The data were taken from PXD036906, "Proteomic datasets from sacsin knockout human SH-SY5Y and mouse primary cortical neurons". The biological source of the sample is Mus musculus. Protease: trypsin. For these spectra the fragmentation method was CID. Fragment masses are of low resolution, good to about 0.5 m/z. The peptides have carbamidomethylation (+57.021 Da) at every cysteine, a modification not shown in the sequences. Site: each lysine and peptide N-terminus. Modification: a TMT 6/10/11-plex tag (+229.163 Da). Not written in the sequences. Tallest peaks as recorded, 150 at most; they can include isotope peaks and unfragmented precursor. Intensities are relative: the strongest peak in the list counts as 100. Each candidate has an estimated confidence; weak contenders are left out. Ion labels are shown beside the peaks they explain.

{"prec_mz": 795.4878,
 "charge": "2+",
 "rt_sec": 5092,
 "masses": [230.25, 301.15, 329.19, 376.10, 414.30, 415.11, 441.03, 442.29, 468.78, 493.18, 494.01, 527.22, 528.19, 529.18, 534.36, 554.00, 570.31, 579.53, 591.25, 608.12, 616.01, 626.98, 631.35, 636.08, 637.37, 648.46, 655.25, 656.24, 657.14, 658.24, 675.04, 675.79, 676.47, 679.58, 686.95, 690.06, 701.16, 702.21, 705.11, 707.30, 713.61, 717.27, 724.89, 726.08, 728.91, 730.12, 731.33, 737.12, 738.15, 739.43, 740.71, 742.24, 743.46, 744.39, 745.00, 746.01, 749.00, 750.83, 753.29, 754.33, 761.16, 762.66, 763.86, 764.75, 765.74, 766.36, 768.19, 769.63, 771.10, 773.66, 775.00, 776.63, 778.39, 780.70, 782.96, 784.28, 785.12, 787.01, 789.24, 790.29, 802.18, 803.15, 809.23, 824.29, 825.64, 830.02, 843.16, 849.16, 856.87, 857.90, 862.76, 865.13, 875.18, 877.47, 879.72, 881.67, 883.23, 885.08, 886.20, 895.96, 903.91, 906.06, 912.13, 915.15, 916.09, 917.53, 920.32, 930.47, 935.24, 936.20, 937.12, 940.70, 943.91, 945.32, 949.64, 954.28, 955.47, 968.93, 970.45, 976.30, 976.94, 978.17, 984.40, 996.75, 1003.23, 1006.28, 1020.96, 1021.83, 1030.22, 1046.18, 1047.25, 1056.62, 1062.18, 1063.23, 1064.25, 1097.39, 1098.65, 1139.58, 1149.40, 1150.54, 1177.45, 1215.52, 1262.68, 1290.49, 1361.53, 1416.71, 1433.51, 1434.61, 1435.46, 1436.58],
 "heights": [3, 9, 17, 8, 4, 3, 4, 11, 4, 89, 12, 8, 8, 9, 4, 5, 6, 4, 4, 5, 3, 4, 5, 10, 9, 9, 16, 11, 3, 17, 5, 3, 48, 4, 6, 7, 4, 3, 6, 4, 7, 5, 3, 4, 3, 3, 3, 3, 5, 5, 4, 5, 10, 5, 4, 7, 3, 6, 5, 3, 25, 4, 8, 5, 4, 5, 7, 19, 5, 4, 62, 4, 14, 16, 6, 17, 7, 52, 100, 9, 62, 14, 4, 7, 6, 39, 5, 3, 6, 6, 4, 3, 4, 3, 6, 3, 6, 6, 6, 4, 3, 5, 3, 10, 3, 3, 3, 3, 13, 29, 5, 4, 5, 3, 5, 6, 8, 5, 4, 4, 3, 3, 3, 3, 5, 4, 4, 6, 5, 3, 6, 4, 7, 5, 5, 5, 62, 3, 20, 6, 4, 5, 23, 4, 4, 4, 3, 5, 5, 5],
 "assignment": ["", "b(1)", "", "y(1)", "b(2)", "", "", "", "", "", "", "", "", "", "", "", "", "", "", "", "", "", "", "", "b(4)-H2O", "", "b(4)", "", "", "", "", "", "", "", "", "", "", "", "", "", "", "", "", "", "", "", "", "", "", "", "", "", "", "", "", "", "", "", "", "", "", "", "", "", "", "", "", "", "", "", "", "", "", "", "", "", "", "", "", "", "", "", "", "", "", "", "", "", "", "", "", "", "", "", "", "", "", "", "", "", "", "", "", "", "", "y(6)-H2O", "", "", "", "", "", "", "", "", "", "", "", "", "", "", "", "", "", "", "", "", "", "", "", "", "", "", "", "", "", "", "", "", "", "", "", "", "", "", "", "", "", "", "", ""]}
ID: ALLQPSDFLK (0.85) / another sequence or form (0.15)
Elemental formula: C69[13C]8H126N14[15N]2O19 | Monoisotopic mass: 1588.9594 Da | Precursor mass error: +1.0 ppm | Protein: Pleckstrin homology domain-containing family G member 5 (Plekhg5, Q66T02) | Location: 484-493 | Measured neutral mass: 1588.961 Da | Order not shown by the fragments: L3-Q4, P5-L9